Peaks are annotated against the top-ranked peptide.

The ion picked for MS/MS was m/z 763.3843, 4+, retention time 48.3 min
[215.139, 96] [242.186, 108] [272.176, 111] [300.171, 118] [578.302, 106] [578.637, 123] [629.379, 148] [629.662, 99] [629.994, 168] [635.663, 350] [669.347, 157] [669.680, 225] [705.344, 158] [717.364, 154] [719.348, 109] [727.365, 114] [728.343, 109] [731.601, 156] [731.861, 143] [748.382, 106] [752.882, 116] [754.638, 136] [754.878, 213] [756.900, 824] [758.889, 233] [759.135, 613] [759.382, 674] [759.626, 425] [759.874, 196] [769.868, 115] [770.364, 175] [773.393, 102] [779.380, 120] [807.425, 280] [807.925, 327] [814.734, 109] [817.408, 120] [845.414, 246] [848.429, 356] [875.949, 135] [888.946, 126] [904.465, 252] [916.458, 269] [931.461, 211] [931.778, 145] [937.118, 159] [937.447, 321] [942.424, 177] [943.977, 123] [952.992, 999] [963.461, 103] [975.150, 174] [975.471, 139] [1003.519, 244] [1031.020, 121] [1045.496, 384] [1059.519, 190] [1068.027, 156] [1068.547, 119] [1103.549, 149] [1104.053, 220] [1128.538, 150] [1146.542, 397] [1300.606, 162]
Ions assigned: 629.38 -> y6; 1059.52 -> y9; 756.90 -> y13++; 807.43 -> y14++; 875.95 -> y15++; 904.47 -> y16++; 952.99 -> y17++; 635.66 -> y17+++; 1003.52 -> y18++; 669.35 -> y18+++; 1068.03 -> y19++; 1103.55 -> y20++; 937.12 -> y25+++; 242.19 -> b2; 717.36 -> b6; 845.41 -> b7; 916.46 -> b8; 1045.50 -> b9; 1146.54 -> b10; 1300.61 -> b12; 719.35 -> b13++; 769.87 -> b14++; 748.38 -> y13-NH3++; 943.98 -> y17-H2O++; 1128.54 -> b10-H2O; 758.89 -> parent-H2O++++; 759.14 -> parent-NH3++++; 669.68 -> y18+++ isotope; 759.38 -> parent-NH3++++ isotope; 759.63 -> parent-NH3++++ 2nd isotope; 759.87 -> parent-NH3++++ 3rd isotope; 770.36 -> b14++ isotope; 807.93 -> y14++ isotope; 937.45 -> y25+++ isotope; 1104.05 -> y20++ isotope
Candidate: KLSSWDQAETPGHTPSLRWDETPGRAK, highly likely, 90%
Mass error: +2.5 ppm; Organism: Homo sapiens; Precursor neutral mass: 3049.508 Da

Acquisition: Origin (species): Homo sapiens. Conditions of this sample: strain: U2OS; treatment: hydroxyurea; time: 24 h; extract: His10-SUMO-2 conjugate purification (denaturing). The proteins underwent trypsin digestion. The technique used to fragment the peptides was HCD.